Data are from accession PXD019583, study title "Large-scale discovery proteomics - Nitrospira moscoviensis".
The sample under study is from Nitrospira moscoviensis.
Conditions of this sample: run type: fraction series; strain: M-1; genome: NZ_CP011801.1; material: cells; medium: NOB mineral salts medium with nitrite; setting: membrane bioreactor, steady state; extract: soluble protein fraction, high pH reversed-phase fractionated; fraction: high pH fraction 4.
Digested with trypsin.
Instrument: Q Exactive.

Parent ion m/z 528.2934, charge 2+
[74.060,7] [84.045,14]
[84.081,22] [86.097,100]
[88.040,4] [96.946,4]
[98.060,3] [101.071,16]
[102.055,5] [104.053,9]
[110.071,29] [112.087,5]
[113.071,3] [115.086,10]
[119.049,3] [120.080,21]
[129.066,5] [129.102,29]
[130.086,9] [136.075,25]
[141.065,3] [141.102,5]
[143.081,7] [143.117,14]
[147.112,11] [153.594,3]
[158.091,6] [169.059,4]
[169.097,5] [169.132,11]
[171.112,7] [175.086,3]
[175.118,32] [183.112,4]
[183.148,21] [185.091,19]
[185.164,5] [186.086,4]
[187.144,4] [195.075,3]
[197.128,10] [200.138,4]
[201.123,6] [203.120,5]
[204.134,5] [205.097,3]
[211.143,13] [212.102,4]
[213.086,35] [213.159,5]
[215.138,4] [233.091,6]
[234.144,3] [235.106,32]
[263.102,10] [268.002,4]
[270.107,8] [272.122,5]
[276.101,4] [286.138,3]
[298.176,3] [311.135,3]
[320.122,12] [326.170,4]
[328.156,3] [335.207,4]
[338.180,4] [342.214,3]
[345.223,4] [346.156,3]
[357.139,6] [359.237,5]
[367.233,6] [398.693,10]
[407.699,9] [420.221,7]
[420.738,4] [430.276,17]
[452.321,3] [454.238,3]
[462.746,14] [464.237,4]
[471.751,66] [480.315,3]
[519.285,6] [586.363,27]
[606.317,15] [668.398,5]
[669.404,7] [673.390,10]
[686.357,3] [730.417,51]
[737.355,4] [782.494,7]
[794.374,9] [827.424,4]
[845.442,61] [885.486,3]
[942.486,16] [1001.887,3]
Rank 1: LPDGSGVAALR 0.99
Mods: none; Molecular formula: C45H78N14O15; Monoisotopic mass: 1054.5771 Da; Mass error: -4.6 ppm; Share of listed intensity explained: 52%; Backbone bonds with an ion: 8 of 10; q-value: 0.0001; From protein: Transcriptional regulatory protein DevR (DosR) (devR, A0A0K2GH63); Location: 64-74; Precursor neutral mass: 1054.572 Da
Peaks accounted for: 86.097 is immonium L/I, 88.040 is immonium D, 112.087 is immonium R-17, 115.086 is int AA-28, 143.081 is int AA, 143.117 is int VA-28, 158.091 is y1-17, 171.112 is int VA, 175.118 is y1, 183.148 is a2, 185.091 is int PD-28, 211.143 is b2, 213.086 is int PD, 270.107 is int PDG, 298.176 is a3, 326.170 is b3, 342.214 is y3-17, 357.139 is int PDGS, 359.237 is y3, 430.276 is y4, 462.746 is y10-18^2+, 471.751 is y10^2+, 519.285 is prec-18^2+, 586.363 is y6, 673.390 is y7, 730.417 is y8, 827.424 is y9-18, 845.442 is y9, 942.486 is y10